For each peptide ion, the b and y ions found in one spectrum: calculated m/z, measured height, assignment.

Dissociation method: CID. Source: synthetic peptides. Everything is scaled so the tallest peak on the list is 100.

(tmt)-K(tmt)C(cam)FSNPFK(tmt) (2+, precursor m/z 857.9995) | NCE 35
(376.276 36) <y1>;
(491.283 4) <b4^2>;
(523.344 6) <y2>;
(548.305 19) <b5^2>;
(587.428 37) <b1>;
(596.831 7) <b6^2>;
(620.397 86) <y3>;
(670.365 6) <b7^2>;
(734.440 18) <y4>;
(747.459 7) <b2>;
(821.472 17) <y5>;
(894.527 15) <b3>;
(968.540 16) <y6>;
(981.559 18) <b4>;
(1095.602 100) <b5>;
(1128.571 40) <y7>;
(1192.655 4) <b6>;
(1339.723 29) <b7>

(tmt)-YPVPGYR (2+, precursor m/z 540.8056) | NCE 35
(175.119 7) <y1>;
(338.182 1) <y2>;
(393.234 50) <b1>;
(490.286 4) <b2>;
(492.257 11) <y4>;
(589.355 44) <b3>;
(591.325 1) <y5>;
(688.378 100) <y6>;
(743.429 10) <b5>;
(906.492 13) <b6>

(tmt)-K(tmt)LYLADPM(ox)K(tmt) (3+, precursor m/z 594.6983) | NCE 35
(310.686 5) <y3^2>;
(350.760 3) <b2^2>;
(376.276 3) <y1>;
(432.291 10) <b3^2>;
(488.833 11) <b4^2>;
(523.311 1) <y2>;
(524.352 5) <b5^2>;
(581.865 100) <b6^2>;
(620.364 25) <y3>;
(735.391 2) <y4>;
(806.428 2) <y5>;
(1162.724 3) <b6>

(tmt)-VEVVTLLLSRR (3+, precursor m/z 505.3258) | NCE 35
(175.119 33) <y1>;
(266.172 7) <y4^2>;
(322.714 15) <y5^2>;
(329.239 7) <b1>;
(331.220 4) <y2>;
(418.252 31) <y3>;
(429.780 9) <y7^2>;
(458.281 30) <b2>;
(479.314 6) <y8^2>;
(528.848 19) <y9^2>;
(531.336 39) <y4>;
(557.350 56) <b3>;
(593.369 19) <y10^2>;
(644.420 22) <y5>;
(656.418 61) <b4>;
(670.429 100) <b10^2>;
(757.466 54) <b5>;
(858.552 4) <y7>;
(870.550 31) <b6>;
(983.634 13) <b7>;
(1096.718 4) <b8>;
(1183.750 2) <b9>

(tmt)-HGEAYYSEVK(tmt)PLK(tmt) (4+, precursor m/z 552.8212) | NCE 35
(293.710 16) <y3^2>;
(376.276 18) <y1>;
(394.200 11) <b5^2>;
(472.339 22) <y4^2>;
(474.630 4) <y8^3>;
(475.732 20) <b6^2>;
(489.360 22) <y2>;
(519.248 13) <b7^2>;
(521.873 31) <y5^2>;
(528.985 4) <y9^3>;
(541.624 4) <b10^3>;
(586.413 100) <y3>;
(611.670 2) <b12^3>;
(624.330 7) <b4>;
(629.910 38) <y7^2>;
(633.304 22) <b9^2>;
(711.442 13) <y8^2>;
(787.394 11) <b5>;
(811.933 20) <b10^2>;
(950.457 2) <b6>

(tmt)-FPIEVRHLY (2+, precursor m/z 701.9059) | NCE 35
(377.239 42) <b1>;
(432.224 5) <y3>;
(465.264 3) <y7^2>;
(474.291 2) <b2>;
(486.297 14) <b6^2>;
(513.790 3) <y8^2>;
(554.827 17) <b7^2>;
(587.375 6) <b3>;
(588.325 8) <y4>;
(611.369 45) <b8^2>;
(687.394 52) <y5>;
(716.418 40) <b4>;
(815.486 4) <b5>;
(816.436 6) <y6>;
(929.520 7) <y7>;
(971.588 11) <b6>;
(1026.573 100) <y8>;
(1108.646 1) <b7>

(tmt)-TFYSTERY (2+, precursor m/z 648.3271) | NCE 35
(331.218 10) <b1>;
(338.182 23) <y2>;
(467.225 4) <y3>;
(478.286 15) <b2>;
(557.790 100) <b7^2>;
(568.273 7) <y4>;
(641.350 13) <b3>;
(655.305 7) <y5>;
(728.382 14) <b4>;
(818.368 11) <y6>;
(829.429 12) <b5>;
(958.472 42) <b6>;
(965.436 23) <y7>

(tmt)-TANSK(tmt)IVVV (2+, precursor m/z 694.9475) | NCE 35
(331.218 2) <b1>;
(402.255 2) <b2>;
(480.798 14) <b5^2>;
(516.298 2) <b3>;
(537.340 41) <b6^2>;
(586.874 100) <b7^2>;
(603.330 1) <b4>;
(636.408 81) <b8^2>;
(786.565 1) <y5>;
(873.597 2) <y6>;
(987.640 3) <y7>;
(1058.677 3) <y8>

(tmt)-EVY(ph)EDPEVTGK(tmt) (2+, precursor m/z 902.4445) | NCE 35
(359.213 5) <b1>;
(376.276 3) <y1>;
(430.258 1) <y6^2>;
(433.297 4) <y2>;
(458.281 4) <b2>;
(534.345 8) <y3>;
(633.413 7) <y4>;
(701.311 2) <b3>;
(830.353 7) <b4>;
(859.509 100) <y6>;
(945.380 92) <b5>;
(974.536 6) <y7>;
(1103.578 2) <y8>;
(1171.476 5) <b7>;
(1270.544 6) <b8>;
(1346.608 3) <y9>;
(1445.676 4) <y10>

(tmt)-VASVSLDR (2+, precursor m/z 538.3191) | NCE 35
(175.119 34) <y1>;
(290.146 1) <y2>;
(329.239 22) <b1>;
(400.276 12) <b2>;
(403.230 2) <y3>;
(487.308 15) <b3>;
(490.262 5) <y4>;
(586.376 19) <b4>;
(589.330 4) <y5>;
(673.408 28) <b5>;
(676.362 13) <y6>;
(747.400 47) <y7>;
(786.492 10) <b6>;
(901.519 100) <b7>

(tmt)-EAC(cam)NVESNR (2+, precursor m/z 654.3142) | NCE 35
(289.162 3) <y2>;
(359.213 34) <b1>;
(359.678 3) <y6^2>;
(376.194 61) <y3>;
(430.250 14) <b2>;
(505.237 7) <y4>;
(590.281 13) <b3>;
(604.305 9) <y5>;
(704.323 28) <b4>;
(718.348 9) <y6>;
(803.392 41) <b5>;
(878.378 24) <y7>;
(932.435 100) <b6>;
(949.416 45) <y8>;
(1019.467 12) <b7>;
(1133.509 26) <b8>